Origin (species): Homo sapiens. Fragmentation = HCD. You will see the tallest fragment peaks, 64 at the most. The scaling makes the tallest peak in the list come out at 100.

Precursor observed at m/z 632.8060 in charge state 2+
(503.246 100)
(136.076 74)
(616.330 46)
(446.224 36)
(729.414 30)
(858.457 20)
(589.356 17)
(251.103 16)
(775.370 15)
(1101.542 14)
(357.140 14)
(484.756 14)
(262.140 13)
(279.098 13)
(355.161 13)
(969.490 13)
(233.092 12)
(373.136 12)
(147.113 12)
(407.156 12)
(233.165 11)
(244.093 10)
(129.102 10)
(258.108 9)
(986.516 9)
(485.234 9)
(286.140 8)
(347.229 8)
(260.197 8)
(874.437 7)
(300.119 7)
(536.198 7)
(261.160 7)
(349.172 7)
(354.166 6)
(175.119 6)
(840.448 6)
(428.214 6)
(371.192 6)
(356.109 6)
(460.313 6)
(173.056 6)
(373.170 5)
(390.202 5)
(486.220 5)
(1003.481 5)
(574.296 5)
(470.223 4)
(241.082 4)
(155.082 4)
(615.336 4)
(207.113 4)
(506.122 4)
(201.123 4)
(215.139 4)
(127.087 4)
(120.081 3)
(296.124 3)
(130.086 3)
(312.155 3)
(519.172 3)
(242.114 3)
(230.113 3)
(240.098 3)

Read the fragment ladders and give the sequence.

The precursor at m/z 632.8060 with charge 2+ has a neutral mass of 1263.597 Da.

The y ions, taken from the C-terminus, build up from water plus a proton (19.018):
y1 147.113: +128.095 = K
y2 262.140: +115.027 = D
y3 349.172: +87.032 = S
y4 446.224: +97.052 = P
y5 503.246: +57.022 = G
y6 616.330: +113.084 = L/I
y7 729.414: +113.084 = L/I
y8 858.457: +129.043 = E
y9 986.516: +128.059 = Q
y10 1101.542: +115.026 = D
Subtracting the last y ion from MH+: 163.06 = Y

b ions read from the N-terminal end; the starting point is a proton (1.007):
b2 279.098: +278.091 = a mass that would fit D + Y, or F + M, or M + M(+15.99)
b3 407.156: +128.058 = Q
b4 536.198: +129.042 = E
b(n) 1003.481: +467.283 = unidentified residues
End of the b ladder to MH+ - H2O: 243.11 = a mass that would fit D + K, or G + W, or R + S

Matched peptide: YDQELLGPSDK. Calculated mass: 1263.598 Da. Caveat: nothing in these steps tells L from I.

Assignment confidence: 0.99
Peaks accounted for:
y5: 503.246
Imm-Y: 136.076
y6: 616.330
y4: 446.224
y7: 729.414
y8: 858.457
a2: 251.103
y10: 1101.542
internal-GPSD: 357.140
y9-18^2: 484.756
y2: 262.140
b2: 279.098
y9-17: 969.490
internal-DQE: 373.136
y1: 147.113
b3: 407.156
internal-DQ: 244.093
y1-18: 129.102
internal-QE: 258.108
y9: 986.516
y5-18: 485.234
internal-PSD: 300.119
b4: 536.198
y3: 349.172
y8-18: 840.448
y4-18: 428.214
internal-QEL: 371.192
y5-17: 486.220
b9: 1003.481
internal-GP: 155.082
internal-GP-28: 127.087
y1-17: 130.086
b4-17: 519.172
internal-GPS: 242.114
internal-QE-28: 230.113
internal-QE-18: 240.098